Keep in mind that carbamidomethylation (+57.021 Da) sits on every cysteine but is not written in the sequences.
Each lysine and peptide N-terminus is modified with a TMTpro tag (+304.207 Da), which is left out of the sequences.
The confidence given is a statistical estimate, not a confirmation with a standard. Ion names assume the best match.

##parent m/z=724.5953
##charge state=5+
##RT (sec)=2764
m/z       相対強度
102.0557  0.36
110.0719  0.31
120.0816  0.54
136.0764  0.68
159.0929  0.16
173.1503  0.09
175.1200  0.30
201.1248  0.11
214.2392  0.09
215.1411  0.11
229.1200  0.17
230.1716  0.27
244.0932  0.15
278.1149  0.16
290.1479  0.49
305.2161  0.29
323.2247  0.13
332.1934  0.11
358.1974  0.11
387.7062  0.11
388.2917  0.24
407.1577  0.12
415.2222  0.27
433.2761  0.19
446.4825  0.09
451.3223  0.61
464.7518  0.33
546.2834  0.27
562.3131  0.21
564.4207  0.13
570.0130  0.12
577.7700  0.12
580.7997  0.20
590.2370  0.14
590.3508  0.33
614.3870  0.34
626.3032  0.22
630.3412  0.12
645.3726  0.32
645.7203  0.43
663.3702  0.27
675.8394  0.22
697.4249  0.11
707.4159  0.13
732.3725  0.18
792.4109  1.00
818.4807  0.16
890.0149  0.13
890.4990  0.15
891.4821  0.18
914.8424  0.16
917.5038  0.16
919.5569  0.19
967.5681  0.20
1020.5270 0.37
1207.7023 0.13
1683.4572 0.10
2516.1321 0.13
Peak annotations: y1 175.1200 | y2 290.1479 | b1 433.2761 | b3 663.3702 | b4 792.4109 | b5 891.4821 | b6 1020.5270 | y4-H2O 818.4807 | int. YNE 407.1577 | imm E 102.0557 | imm F 120.0816 | imm Y 136.0764 | cleaved tag 305.2161
Possible peptides: {"QETEVELYNEFPEPIKLDKNDR": 0.90}
PTMs: only the fixed ones
Mass error: +0.1 ppm
Cleavages seen: 7 of 21
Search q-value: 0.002
Protein match: Ras-related protein Rab-7a (Rab7a, P51150)
Residues: 176-197
Protein's organism: Mus musculus
Neutral mass: 3617.940 Da
Residues the ladder does not order: E2-T3, L7-N20

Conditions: Sample: Mus musculus. Medial prefrontal cortex lysed in SDS buffer with protease inhibitors, reduced with DTT, alkylated with iodoacetamide, acetone precipitated, digested, TMT labelled; LC-MS/MS on Orbitrap Fusion Lumos. Sample details: material: medial prefrontal cortex. Proteins were cut into peptides with trypsin. The instrument in this experiment was Orbitrap Fusion Lumos.